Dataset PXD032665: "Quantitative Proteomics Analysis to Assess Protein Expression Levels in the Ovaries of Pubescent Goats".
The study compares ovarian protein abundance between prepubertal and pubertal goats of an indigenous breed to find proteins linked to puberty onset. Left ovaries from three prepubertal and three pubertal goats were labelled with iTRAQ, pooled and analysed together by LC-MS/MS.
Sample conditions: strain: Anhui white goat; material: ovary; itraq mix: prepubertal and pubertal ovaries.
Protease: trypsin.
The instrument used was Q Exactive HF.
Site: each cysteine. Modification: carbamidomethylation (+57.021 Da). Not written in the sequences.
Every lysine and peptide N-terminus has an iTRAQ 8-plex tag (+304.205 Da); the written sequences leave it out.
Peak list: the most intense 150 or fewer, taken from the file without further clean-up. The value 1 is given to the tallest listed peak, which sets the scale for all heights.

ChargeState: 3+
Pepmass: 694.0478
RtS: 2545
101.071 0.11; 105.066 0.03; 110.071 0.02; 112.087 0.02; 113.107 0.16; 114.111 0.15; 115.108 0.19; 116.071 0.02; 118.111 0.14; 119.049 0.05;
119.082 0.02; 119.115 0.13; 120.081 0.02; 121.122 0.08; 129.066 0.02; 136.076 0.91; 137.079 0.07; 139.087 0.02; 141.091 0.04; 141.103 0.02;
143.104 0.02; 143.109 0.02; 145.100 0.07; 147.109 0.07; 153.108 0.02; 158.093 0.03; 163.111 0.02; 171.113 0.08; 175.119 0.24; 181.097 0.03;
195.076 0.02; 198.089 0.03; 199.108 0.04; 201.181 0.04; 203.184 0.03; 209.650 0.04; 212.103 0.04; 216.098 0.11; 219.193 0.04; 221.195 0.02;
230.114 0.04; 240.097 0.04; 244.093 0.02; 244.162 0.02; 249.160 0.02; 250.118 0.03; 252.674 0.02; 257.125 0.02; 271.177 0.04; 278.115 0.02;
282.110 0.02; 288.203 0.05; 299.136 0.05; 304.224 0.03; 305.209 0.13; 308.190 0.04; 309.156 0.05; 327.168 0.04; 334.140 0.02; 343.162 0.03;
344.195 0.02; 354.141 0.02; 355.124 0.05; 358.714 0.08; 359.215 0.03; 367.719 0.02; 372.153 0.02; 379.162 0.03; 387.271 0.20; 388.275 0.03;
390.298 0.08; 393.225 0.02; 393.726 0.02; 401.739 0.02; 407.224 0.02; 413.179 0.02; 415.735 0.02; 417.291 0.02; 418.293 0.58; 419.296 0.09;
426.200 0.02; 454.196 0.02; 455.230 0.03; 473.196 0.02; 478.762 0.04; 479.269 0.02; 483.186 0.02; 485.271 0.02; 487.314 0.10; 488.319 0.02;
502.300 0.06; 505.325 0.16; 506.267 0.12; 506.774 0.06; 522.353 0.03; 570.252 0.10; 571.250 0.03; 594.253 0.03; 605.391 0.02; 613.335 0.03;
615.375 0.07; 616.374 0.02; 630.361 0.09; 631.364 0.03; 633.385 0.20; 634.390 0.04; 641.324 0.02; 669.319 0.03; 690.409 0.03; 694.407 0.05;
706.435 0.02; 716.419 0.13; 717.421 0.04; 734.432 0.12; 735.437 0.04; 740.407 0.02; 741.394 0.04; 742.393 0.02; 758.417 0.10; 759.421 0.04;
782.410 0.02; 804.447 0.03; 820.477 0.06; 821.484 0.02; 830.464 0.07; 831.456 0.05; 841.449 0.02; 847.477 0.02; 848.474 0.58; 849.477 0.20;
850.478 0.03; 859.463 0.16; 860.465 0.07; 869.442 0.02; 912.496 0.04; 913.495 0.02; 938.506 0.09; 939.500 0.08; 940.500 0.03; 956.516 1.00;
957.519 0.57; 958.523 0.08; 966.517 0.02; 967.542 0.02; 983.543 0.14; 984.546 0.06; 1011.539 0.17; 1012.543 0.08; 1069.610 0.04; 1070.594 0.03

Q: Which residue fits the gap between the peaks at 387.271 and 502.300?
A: Delta = 115.029; match: aspartate (D) (residue mass 115.027).

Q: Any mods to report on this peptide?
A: Modifications to report: none.

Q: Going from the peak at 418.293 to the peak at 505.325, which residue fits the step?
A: Here the gap is 87.032, a match for serine (S) with its residue mass of 87.032.

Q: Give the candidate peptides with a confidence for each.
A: ISQTNYIPTQQDVLR
Confidence: 99%

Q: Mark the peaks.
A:
101.071 imm. Q
112.087 imm. R-NH3
113.107 tag reporter
114.111 tag reporter
115.108 tag reporter
118.111 tag reporter
119.115 tag reporter
121.122 tag reporter
136.076 imm. Y
137.079 imm. Y isotope
158.093 y1-NH3
171.113 int(PT-CO)
175.119 y1
181.097 int(PT-H2O)
198.089 int(SQ-H2O)
199.108 int(PT)
212.103 int(QT-H2O)
216.098 int(SQ)
230.114 int(QT)
244.093 int(QD)
250.118 int(NY-CO)
257.125 int(QQ)
271.177 y2-NH3
278.115 int(NY)
288.203 y2
309.156 int(PTQ-H2O)
327.168 int(PTQ)
343.162 int(QDV)
372.153 int(QQD)
379.162 int(TNY)
387.271 y3
388.275 y3 isotope
390.298 a1
418.293 b1
419.296 b1 isotope
473.196 int(TQQD)
478.762 y8^2
485.271 y4-NH3
487.314 b2-H2O
488.319 b2-H2O isotope
502.300 y4
505.325 b2
570.252 int(PTQQD)
571.250 int(PTQQD) isotope
605.391 a3
613.335 y5-NH3
615.375 b3-H2O
616.374 b3-H2O isotope
630.361 y5
631.364 y5 isotope
633.385 b3
634.390 b3 isotope
669.319 int(PTQQDV)
706.435 a4
716.419 b4-H2O
717.421 b4-H2O isotope
734.432 b4
735.437 b4 isotope
740.407 y6-H2O
741.394 y6-NH3
742.393 y6-NH3 isotope
758.417 y6
759.421 y6 isotope
830.464 b5-H2O
831.456 b5-NH3
841.449 y7-H2O
848.474 b5
849.477 b5 isotope
850.478 b5 2nd isotope
859.463 y7
860.465 y7 isotope
938.506 y8-H2O
956.516 y8
957.519 y8 isotope
958.523 y8 2nd isotope
983.543 a6
984.546 a6 isotope
1011.539 b6
1012.543 b6 isotope
1069.610 y9

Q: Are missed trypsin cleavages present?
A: No.

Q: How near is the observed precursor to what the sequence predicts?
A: Calc. m/z 694.0495, error -2.5 ppm.